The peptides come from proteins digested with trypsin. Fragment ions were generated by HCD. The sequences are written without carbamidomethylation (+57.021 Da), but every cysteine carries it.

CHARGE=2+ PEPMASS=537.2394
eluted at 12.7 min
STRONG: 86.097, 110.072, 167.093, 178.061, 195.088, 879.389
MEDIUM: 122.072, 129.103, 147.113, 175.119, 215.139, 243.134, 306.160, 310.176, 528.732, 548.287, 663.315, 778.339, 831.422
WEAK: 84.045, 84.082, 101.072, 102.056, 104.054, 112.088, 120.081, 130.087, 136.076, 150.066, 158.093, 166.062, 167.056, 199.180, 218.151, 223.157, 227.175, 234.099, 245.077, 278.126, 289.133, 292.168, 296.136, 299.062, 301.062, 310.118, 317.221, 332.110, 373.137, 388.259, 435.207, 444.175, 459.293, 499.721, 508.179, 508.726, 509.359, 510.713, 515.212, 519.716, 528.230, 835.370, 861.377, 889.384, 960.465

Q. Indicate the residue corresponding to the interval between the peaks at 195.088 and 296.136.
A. The step is 101.048; threonine (T) has residue mass 101.048 and matches it.

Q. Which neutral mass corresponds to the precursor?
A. M = (m/z − 1.00728) × 2 = 1072.464 Da.

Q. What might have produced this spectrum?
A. GHTDDIEMR
Estimated confidence: firm

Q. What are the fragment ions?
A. 84.045 Imm-E-H2O, 86.097 Imm-L/I, 102.056 Imm-E, 104.054 Imm-M, 110.072 Imm-H, 112.088 Imm-R-NH3, 158.093 y(1)-NH3+, 167.093 a(2)+, 175.119 y(1)+, 195.088 b(2)+, 278.126 b(3)-H2O+, 289.133 y(2)-NH3+, 296.136 b(3)+, 306.160 y(2)+, 332.110 internal-TDD, 435.207 y(3)+, 499.721 y(8)-H2O++, 508.179 b(5)-H2O+, 508.726 y(8)++, 528.230 prec-H2O++, 528.732 prec-H2O++ 13C, 548.287 y(4)+, 663.315 y(5)+, 778.339 y(6)+, 861.377 y(7)-H2O+, 879.389 y(7)+
Apparently also in the isolation window: LEDEQAAVAK, charge 2, m/z 537.28; its peaks: 147.113 y(1)+, 218.151 y(2)+, 243.134 b(2)+, 317.221 y(3)+, 388.259 y(4)+, 459.293 y(5)+, 831.422 y(8)+, 960.465 y(9)+